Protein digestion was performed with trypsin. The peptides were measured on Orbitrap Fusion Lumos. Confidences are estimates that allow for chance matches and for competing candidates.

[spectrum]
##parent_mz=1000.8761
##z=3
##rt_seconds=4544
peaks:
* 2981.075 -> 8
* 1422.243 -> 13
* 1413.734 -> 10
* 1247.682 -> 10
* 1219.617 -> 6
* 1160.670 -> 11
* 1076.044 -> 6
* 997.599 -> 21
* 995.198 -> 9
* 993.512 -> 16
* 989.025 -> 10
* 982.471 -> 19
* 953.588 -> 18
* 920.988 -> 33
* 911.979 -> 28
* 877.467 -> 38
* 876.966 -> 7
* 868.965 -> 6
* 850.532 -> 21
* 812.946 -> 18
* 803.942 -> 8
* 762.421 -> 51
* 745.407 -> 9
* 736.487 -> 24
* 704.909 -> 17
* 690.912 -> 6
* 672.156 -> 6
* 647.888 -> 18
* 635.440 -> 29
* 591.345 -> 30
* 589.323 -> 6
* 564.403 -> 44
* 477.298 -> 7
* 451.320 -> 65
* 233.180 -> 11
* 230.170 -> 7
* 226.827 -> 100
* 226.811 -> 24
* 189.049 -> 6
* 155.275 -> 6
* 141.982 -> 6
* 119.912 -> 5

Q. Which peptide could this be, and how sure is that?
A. (tmtpro)-K(tmtpro)SEPMLNDTESYFNTAIK(tmtpro)
Assignment confidence: confident
Also possible: n/a

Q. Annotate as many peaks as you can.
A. y1 (451.32), y2 (564.40), y3 (635.44), y4 (736.49), y5 (850.53), y6 (997.60), y7 (1160.67), b3 (953.59), b3(2+) (477.30), b5(2+) (591.35), b6(2+) (647.89), b7(2+) (704.91), b8(2+) (762.42), b9(2+) (812.95), b10(2+) (877.47), b11(2+) (920.99), b13(2+) (1076.04), b9-18(2+) (803.94), b11-18(2+) (911.98), b12-18(2+) (993.51), prec-17(3+) (995.20)

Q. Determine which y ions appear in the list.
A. y1, y2, y3, y4, y5, y6 and y7.

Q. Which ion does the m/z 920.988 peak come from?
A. m/z 920.988 is assigned as b11(2+), that is, the first 11 residues (KSEPMLNDTES), charge 2+.